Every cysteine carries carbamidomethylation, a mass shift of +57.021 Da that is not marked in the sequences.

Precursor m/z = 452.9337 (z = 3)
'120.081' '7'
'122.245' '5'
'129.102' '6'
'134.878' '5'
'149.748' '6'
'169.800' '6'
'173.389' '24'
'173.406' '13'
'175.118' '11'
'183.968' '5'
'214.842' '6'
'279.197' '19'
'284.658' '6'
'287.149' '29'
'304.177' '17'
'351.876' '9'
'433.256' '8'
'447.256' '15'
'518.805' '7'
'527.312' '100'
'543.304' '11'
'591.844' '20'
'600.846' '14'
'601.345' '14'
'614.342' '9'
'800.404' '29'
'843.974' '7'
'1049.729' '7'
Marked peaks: 175.12: y1 +R, 279.20: y4++ +IIR, 527.31: y10++, 351.88: y10+++, 304.18: b2 +FR, 543.30: b5 +PAA, 614.34: b6 +A, 800.40: b8 +GE, 591.84: b11++ +IIR, 518.81: y10-NH3++, 287.15: b2-NH3, 447.26: prec-NH3+++, 120.08: imm. F
ID: FRPAAAGEIIRR (confidence 90%)
Calculated monoisotopic mass: 1355.7786 Da
Precursor mass error: +0.5 ppm
Share of listed intensity explained: 68%
Source protein: Potassium-transporting ATPase ATP-binding subunit (kdpB2, A0A0D8FT20)
Order not shown by the fragments: F1-R2, P3-A5, G7-E8, I9-R11

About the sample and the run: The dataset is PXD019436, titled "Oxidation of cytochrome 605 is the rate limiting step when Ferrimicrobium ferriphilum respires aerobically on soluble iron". Organism(s): Ferrimicrobium acidiphilum DSM 19497. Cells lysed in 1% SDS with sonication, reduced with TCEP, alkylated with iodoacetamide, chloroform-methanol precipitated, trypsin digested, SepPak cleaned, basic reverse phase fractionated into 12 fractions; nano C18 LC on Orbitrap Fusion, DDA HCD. Sample conditions: run type: fraction series; strain: DSM 19497; material: cells; fraction: basic reverse phase fraction 10. The digesting enzyme was trypsin. Fragmentation was carried out by HCD, with Orbitrap Fusion as the instrument.